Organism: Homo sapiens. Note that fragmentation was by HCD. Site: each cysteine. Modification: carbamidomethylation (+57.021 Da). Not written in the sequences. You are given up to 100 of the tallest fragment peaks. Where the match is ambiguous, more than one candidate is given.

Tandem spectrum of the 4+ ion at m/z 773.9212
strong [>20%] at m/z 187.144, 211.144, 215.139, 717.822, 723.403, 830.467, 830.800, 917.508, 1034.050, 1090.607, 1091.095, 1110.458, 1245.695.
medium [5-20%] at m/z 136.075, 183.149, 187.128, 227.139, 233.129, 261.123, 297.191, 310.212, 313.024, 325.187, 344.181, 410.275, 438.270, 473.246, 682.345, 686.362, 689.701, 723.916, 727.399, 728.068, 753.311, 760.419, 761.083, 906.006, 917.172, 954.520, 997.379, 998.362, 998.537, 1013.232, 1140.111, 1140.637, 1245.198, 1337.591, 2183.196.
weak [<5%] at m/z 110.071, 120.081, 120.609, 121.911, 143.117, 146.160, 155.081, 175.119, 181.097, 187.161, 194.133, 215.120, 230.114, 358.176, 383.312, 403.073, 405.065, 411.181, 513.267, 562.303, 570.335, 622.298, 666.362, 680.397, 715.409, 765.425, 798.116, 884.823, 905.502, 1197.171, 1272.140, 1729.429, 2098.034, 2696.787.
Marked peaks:
| m/z | ion |
|---|---|
| 905.502 | y16^2 |
| 998.537 | y18^2 |
| 1034.050 | y19^2 |
| 689.701 | y19^3 |
| 1090.607 | y20^2 |
| 727.399 | y20^3 |
| 760.419 | y21^3 |
| 798.116 | y22^3 |
| 1245.198 | y23^2 |
| 830.467 | y23^3 |
| 884.823 | y24^3 |
| 917.172 | y25^3 |
| 215.139 | b2 |
| 344.181 | b3 |
| 570.335 | y6-18 |
| 187.144 | a2 |
| 310.212 | PLV internal |
| 358.176 | PYP internal |
| 110.071 | imm(H) |
| 136.075 | imm(Y) |
| 830.800 | y23^3 isotope |
| 906.006 | y16^2 isotope |
| 917.508 | y25^3 isotope |
| 1245.695 | y23^2 isotope |
Hits: {"TLEPYPLVIAGEHN(deam)IPWLLHLPGSGRLV": "probable"}
Chemical formula: C146H226N36O38
Monoisotopic mass: 3091.6859 Da
Mass error: -9.8 ppm
Protein match: Gamma-glutamylaminecyclotransferase (GGACT, Q9BVM4)
Species: Homo sapiens
Neutral mass: 3091.656 Da
Residues whose order the peaks leave open: T1-L2, G11-E12, H13-V28